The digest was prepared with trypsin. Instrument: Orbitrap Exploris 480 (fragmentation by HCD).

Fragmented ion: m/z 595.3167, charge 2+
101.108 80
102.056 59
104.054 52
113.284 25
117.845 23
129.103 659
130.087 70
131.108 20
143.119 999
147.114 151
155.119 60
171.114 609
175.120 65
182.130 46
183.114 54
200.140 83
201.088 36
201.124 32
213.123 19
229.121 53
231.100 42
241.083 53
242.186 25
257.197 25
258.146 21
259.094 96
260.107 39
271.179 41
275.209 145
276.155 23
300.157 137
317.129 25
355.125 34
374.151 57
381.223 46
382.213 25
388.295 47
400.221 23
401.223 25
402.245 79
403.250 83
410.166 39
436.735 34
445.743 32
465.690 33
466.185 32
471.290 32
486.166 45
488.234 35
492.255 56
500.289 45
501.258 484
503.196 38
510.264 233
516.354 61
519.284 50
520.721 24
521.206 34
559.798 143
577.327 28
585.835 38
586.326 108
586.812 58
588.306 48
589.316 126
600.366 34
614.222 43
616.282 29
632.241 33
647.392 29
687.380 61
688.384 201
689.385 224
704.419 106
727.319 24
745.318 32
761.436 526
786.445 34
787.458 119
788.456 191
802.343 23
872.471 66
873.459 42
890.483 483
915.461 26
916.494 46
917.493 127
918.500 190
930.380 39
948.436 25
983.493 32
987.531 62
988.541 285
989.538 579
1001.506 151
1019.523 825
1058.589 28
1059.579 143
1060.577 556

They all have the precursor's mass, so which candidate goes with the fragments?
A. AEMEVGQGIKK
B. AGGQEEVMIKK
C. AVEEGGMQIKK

Choice C (AVEEGGMQIKK). Match counts for b and y ions: 8 for A, 5 for B and 16 for C.

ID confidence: 0.99
Explained peaks:
101.11,Imm-K
102.06,Imm-E
104.05,Imm-M
129.10,y1-H2O
130.09,y1-NH3
143.12,a2
147.11,y1
171.11,b2
201.12,internal VE-CO
229.12,internal VE
231.10,internal EE-CO
241.08,internal EE-H2O
242.19,internal IK
257.20,y2-H2O
259.09,internal EE
260.11,internal MQ
275.21,y2
300.16,b3
317.13,internal GMQ
374.15,internal GGMQ
381.22,y7++
388.30,y3
436.74,y8-H2O++
445.74,y8++
501.26,y9-H2O++
510.26,y9++
516.35,y4
559.80,y10++
586.81,parent-NH3++
647.39,y5
687.38,y6-NH3
704.42,y6
761.44,y7
802.34,b8
872.47,y8-H2O
873.46,y8-NH3
890.48,y8
1001.51,y9-H2O
1019.52,y9